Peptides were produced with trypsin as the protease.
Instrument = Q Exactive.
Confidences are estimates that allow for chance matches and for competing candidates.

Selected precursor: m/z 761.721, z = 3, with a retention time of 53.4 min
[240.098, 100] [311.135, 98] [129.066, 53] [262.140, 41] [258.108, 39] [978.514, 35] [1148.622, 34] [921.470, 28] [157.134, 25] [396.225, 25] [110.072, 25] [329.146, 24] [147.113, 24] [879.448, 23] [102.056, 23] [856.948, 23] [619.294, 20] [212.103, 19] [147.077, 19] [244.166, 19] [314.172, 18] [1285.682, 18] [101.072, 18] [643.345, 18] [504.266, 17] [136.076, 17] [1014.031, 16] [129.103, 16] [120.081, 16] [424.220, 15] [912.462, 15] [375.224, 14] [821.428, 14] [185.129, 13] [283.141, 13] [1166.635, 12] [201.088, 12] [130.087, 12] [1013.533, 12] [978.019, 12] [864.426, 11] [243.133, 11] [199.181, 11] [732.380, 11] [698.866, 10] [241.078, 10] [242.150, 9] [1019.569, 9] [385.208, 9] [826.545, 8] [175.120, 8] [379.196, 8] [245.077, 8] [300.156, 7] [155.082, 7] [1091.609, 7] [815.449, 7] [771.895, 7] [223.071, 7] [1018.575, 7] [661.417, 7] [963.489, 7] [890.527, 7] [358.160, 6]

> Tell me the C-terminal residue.
Lysine, i.e. K.

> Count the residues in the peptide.
Length: 20 residues.

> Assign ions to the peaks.
147.11 y1; 262.14 y2; 375.22 y3; 504.27 y4; 619.29 y5; 732.38 y6; 879.45 y7; 978.51 y8; 1091.61 y9; 1148.62 y10; 1285.68 y11; 643.35 y11 2+; 771.90 y13 2+; 821.43 y14 2+; 856.95 y15 2+; 921.47 y16 2+; 978.02 y17 2+; 1013.53 y18 2+; 258.11 b2; 329.15 b3; 129.10 y1-H2O; 130.09 y1-NH3; 698.87 y12-NH3 2+; 912.46 y16-H2O 2+; 240.10 b2-H2O; 311.14 b3-H2O; 424.22 b4-H2O; 102.06 a1; 157.13 internal AI-CO; 185.13 internal AI; 201.09 internal EA; 243.13 internal IE; 245.08 internal DE; 300.16 internal EAV; 314.17 internal AIE; 358.16 internal IDE; 385.21 internal AIEA; 101.07 imm Q; 110.07 imm H; 120.08 imm F; 1014.03 y18 2+ iso1

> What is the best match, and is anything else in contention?
* EQAIEAVEQHGIVFIDEIDK (0.99)

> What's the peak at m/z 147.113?
The ion observed at m/z 147.113 is y1. It represents the last residue (K), charge 1+.